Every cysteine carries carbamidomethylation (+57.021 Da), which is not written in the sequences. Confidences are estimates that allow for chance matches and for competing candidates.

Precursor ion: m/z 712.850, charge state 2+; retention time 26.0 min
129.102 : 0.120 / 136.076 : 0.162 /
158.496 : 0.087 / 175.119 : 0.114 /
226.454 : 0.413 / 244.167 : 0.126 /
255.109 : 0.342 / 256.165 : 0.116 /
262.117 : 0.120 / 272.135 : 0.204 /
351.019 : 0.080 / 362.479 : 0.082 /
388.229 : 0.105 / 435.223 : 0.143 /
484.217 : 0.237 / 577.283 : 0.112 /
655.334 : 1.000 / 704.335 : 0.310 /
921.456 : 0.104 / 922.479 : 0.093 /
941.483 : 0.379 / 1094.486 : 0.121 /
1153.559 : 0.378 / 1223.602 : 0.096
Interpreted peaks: imm. Y (136.076); y1 (175.119); b2-NH3 (255.109); b2 (272.135); y4 (388.229); b4 (484.217); y10(2+) (577.283); y11(2+) (655.334); precursor-NH3(2+) (704.335); y8 (941.483); b9 (1094.486); y10 (1153.559)
Leading candidate: DRPDNYYIGVGR - almost certain, 99%
Calculated monoisotopic mass: 1423.6844 Da | Explained intensity: 69% | Backbone bonds with an ion: 6 of 11 | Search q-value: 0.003 | Measured neutral mass: 1423.685 Da | Residues whose order the peaks leave open: P3-D4, N5-I8, V10-G11

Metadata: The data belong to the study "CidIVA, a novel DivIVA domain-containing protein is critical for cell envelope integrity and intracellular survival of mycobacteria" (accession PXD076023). The study examines the function of DivIVA-domain proteins of Mycobacterium smegmatis, here the interaction partners of Msm5083 in lipid biogenesis. Anti-FLAG immunoprecipitates from a strain expressing 3XFLAG-tagged Msm5083 and from a control strain carrying the empty 3XFLAG vector, both grown 12 h, were compared in four biological replicates each. Conditions of this sample: organism: Mycobacterium smegmatis; material: cell lysate immunoprecipitate; treatment: anti-FLAG pull-down; time: 12 h growth. The proteins were cleaved with trypsin. The fragmentation method was HCD, and the measurements were made on orbitrap.